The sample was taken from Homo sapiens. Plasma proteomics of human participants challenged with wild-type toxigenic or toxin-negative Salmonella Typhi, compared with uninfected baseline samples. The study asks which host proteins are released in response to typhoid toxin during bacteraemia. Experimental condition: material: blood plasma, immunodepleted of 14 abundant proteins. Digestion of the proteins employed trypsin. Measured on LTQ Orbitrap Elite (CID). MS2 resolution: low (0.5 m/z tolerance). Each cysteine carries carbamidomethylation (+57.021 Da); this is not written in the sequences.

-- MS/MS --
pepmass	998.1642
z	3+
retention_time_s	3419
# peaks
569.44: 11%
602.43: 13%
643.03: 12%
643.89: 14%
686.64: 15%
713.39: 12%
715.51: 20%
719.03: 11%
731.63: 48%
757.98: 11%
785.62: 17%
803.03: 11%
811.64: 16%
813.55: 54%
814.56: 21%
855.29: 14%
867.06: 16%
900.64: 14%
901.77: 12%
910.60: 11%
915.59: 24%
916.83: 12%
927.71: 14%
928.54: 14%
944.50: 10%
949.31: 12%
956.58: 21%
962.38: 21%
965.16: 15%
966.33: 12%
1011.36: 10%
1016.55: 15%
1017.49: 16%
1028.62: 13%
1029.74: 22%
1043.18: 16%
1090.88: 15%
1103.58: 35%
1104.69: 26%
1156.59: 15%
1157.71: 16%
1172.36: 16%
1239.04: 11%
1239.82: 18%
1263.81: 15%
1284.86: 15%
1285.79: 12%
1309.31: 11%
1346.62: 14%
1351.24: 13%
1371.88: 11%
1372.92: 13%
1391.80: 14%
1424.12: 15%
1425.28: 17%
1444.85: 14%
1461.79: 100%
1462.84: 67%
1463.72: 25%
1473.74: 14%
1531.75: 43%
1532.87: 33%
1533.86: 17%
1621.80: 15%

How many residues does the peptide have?
Peptide length = 26 residues.

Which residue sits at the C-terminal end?
Lysine, i.e. K.

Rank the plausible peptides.
VLFRPTVSQQQSCPTCSTSLLNGHFK [firm]

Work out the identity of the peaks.
602.43 y5; 643.03 b11(2+); 686.64 b12(2+); 715.51 y6; 731.63 y13(2+); 811.64 y14(2+); 813.55 b7; 814.56 b7 isotope; 855.29 y15(2+); 900.64 b8; 915.59 y8; 1016.55 y9; 1028.62 b9; 1090.88 y19(2+); 1103.58 y10; 1104.69 y10 isotope; 1239.04 y22(2+); 1263.81 y11; 1284.86 b11; 1285.79 b11 isotope; 1371.88 b12; 1461.79 y13; 1462.84 y13 isotope; 1531.75 b13; 1532.87 b13 isotope; 1621.80 y14

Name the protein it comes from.
Inter-alpha-trypsin inhibitor heavy chain H1 (ITIH1, P19827), residues 232 to 257.

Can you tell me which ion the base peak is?
The ion observed at m/z 1461.79 is y13. It represents the last 13 residues (PTCSTSLLNGHFK), charge 1+.

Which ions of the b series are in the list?
b7, b8, b9, b11, b12 and b13.

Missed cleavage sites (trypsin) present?
None.